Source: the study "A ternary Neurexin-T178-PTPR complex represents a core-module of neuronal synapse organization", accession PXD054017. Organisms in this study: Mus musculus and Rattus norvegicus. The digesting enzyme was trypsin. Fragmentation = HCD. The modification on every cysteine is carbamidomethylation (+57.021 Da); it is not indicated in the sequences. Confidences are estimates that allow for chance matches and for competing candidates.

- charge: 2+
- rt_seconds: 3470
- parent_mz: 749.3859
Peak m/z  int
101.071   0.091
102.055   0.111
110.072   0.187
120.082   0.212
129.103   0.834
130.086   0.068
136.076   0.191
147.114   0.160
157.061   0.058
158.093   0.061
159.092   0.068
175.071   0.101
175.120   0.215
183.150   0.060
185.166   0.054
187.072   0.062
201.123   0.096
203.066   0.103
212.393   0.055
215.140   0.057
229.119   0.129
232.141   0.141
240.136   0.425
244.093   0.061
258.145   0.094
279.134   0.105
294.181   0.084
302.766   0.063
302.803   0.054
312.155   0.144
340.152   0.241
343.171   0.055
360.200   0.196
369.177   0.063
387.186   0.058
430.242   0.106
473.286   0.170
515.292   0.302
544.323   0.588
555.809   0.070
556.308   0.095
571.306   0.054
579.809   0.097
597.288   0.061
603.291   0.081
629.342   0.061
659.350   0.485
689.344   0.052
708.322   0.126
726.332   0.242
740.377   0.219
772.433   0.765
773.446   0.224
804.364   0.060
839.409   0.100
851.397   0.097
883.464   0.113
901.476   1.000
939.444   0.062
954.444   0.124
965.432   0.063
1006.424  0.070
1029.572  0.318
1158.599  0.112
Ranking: {"[-17.0265]-QEVEKELDALQGR": 0.99}
Mods: cyclisation to pyroglutamate on the N-terminus; Elemental formula: C63H104N18O24; Monoisotopic mass: 1496.7471 Da; Error: +6.8 ppm; Cleavages seen: 11 of 12; Protein: Neuronal pentraxin receptor (Nptxr, O35764); Location: 259-271; Species: Rattus norvegicus; Precursor neutral mass: 1496.757 Da
Ion assignments:
  101.071 imm. Q
  102.055 imm. E
  158.093 y1-NH3+
  175.120 y1+
  187.072 int DA
  201.123 int EV-CO
  229.119 int EV
  232.141 y2+
  240.136 int EK-H2O
  258.145 int EK
  312.155 a3+
  340.152 b3+
  343.171 y3-NH3+
  360.200 y3+
  369.177 int EKE-H2O
  387.186 int EKE
  473.286 y4+
  515.292 y9++
  544.323 y5+
  571.306 y10-NH3++
  579.809 y10++
  597.288 b5+
  629.342 y11++
  659.350 y6+
  708.322 b6-H2O+
  726.332 b6+
  740.377 parent-H2O++
  772.433 y7+
  839.409 b7+
  883.464 y8-H2O+
  901.476 y8+
  954.444 b8+
  1029.572 y9+
  1158.599 y10+